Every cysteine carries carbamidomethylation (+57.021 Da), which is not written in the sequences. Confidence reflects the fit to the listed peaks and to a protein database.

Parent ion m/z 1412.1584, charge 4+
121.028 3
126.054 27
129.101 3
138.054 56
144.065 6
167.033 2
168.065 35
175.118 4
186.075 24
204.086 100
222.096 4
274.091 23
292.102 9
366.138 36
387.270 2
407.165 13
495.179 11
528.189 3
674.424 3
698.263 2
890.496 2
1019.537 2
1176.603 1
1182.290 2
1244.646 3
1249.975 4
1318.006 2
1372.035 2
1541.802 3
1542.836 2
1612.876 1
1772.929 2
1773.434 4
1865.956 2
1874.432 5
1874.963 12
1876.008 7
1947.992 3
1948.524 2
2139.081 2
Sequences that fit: {"ESKPLTAQQTTKLDAPTNLQFVNETDSTVLVR with an N-glycan of about 2101 Da, composition not settled": 0.90}
Observed mass: 5644.604 Da
Fragment assignments: 175.12 (y_1), 387.27 (y_3), 674.42 (y_6), 890.50 (y_8), 1019.54 (y_9), 1541.80 (b_14), 1612.88 (b_15), 138.05 (HexNAc fragment oxonium), 144.07 (HexNAc fragment oxonium), 168.07 (HexNAc-2H2O oxonium), 186.08 (HexNAc-H2O oxonium), 204.09 (HexNAc oxonium), 274.09 (NeuAc-H2O oxonium), 292.10 (NeuAc oxonium), 366.14 (HexHexNAc oxonium), 528.19 (Hex2HexNAc oxonium), 1182.29 (Y0 3+), 1249.98 (Y1 3+), 1772.93 (Y0 2+), 1874.43 (Y1 2+), 1773.43 (Y0 2+ M+1)

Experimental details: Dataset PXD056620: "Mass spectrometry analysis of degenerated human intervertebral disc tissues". Organism of origin: Homo sapiens. Enzyme used for proteolysis: trypsin. Which instrument and fragmentation? Q Exactive HF and HCD.